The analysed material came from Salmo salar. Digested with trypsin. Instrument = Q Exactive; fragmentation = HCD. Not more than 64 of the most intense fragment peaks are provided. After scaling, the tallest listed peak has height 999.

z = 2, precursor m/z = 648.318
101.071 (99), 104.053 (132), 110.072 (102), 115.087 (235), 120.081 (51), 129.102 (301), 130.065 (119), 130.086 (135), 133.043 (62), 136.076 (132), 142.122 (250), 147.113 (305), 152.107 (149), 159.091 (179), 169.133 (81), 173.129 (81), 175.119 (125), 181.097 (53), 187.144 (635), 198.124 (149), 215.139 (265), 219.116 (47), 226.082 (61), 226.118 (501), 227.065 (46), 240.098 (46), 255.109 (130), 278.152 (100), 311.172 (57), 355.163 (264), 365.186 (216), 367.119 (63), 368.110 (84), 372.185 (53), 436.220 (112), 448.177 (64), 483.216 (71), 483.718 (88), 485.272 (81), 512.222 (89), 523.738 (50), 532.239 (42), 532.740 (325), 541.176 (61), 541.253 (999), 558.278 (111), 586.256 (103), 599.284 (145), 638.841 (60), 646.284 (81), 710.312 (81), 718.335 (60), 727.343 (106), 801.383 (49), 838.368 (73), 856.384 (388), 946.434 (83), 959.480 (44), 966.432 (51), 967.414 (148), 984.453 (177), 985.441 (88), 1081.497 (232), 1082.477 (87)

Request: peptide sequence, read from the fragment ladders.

Given a precursor m/z of 648.318 and a charge of 2+, the neutral mass equals 1294.621 Da.

y ladder, read from the C-terminal end, beginning with water plus a proton (19.018):
y1 147.113: +128.095 = K
y2 278.152: +131.039 = M
y3 365.186: +87.034 = S
y4 436.220: +71.034 = A
y5 599.284: +163.064 = Y
y6 727.343: +128.059 = Q
y7 856.384: +129.041 = E
y8 984.453: +128.069 = Q
y9 1081.497: +97.044 = P
Gap between the last y ion and the whole peptide (MH+): 214.13 = a mass that would fit L/I + T

From these steps alone: {214.13}PQEQYASMK.

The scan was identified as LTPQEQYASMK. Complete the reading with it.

Gap 214.13 -> LT (214.132)
Whole peptide: calculated 1294.623 Da, measured 1294.621.

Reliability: 0.99
Fragment annotation: 147.113 = y1, 278.152 = y2, 365.186 = y3, 436.220 = y4, 599.284 = y5, 727.343 = y6, 856.384 = y7, 984.453 = y8, 1081.497 = y9, 541.253 = y9²⁺, 215.139 = b2, 129.102 = y1-H2O, 130.086 = y1-NH3, 710.312 = y6-NH3, 838.368 = y7-H2O, 966.432 = y8-H2O, 967.414 = y8-NH3, 483.718 = y8-H2O²⁺, 532.239 = y9-H2O²⁺, 532.740 = y9-NH3²⁺, 187.144 = a2, 198.124 = internal-PQ-CO, 226.118 = internal-PQ, 355.163 = internal-PQE, 483.216 = internal-PQEQ, 646.284 = internal-PQEQY, 101.071 = imm. Q, 104.053 = imm. M, 136.076 = imm. Y